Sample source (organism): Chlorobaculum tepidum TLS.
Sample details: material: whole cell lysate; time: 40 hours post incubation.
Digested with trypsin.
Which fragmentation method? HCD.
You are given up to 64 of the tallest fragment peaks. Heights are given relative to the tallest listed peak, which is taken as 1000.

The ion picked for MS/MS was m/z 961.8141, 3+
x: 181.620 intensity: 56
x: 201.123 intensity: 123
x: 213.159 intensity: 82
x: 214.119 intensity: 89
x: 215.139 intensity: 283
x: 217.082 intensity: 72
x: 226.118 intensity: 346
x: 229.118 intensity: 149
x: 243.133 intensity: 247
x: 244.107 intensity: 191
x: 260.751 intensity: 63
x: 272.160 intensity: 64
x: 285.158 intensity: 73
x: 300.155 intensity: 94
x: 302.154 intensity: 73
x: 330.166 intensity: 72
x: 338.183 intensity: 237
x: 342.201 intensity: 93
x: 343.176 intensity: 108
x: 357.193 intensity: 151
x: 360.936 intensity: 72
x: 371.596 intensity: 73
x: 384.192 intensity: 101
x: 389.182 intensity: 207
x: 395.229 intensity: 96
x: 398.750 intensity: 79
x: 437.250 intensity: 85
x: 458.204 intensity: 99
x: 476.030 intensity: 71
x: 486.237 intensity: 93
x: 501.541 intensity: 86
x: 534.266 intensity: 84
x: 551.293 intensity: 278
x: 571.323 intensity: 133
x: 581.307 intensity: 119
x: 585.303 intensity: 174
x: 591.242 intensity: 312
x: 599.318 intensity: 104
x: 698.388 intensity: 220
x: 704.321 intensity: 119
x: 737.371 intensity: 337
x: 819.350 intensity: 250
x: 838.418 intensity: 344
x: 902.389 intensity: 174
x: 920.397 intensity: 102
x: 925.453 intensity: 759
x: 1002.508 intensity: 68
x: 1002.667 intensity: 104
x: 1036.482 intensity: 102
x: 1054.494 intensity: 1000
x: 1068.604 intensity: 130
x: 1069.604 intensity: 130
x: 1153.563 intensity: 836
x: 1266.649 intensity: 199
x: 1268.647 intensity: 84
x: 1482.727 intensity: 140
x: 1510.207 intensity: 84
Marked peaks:
- 338.18: y2 +YR
- 437.25: y3 +V
- 551.29: y4 +N
- 737.37: y5 +W
- 838.42: y6 +T
- 925.45: y7 +S
- 1054.49: y8 +E
- 1153.56: y9 +V
- 1266.65: y10 +L
- 1482.73: y12 +DT
- 243.13: b2 +EL
- 599.32: b5 +LGW
- 698.39: b6 +V
- 534.27: y4-NH3
- 1036.48: y8-H2O
- 395.23: b4-H2O
- 581.31: b5-H2O
- 215.14: a2
- 571.32: a5
- 201.12: DL-CO internal
- 213.16: LV internal
- 214.12: NV internal
- 217.08: DT internal
- 226.12: PQ internal
- 229.12: DL internal
- 244.11: GW internal
- 330.17: LDT internal
- 342.20: LVE internal
- 343.18: GWV internal
- 357.19: LGW internal
- 389.18: PQY internal
- 591.24: PQYSD internal
- 704.32: PQYSDL internal
Candidates:
1. ELLGWVPQYSDLDTLVESTWNVYR (confidence 99%)
PTMs: none | Formula: C133H195N31O41 | Monoisotopic mass: 2882.4127 Da | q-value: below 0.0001 | From protein: UDP-glucose 4-epimerase (galE, Q8KGE4) | Protein's organism: Chlorobaculum tepidum | Precursor neutral mass: 2882.420 Da | Residues the ladder does not order: E1-L2, L3-W5, P7-L12, D13-T14, Y23-R24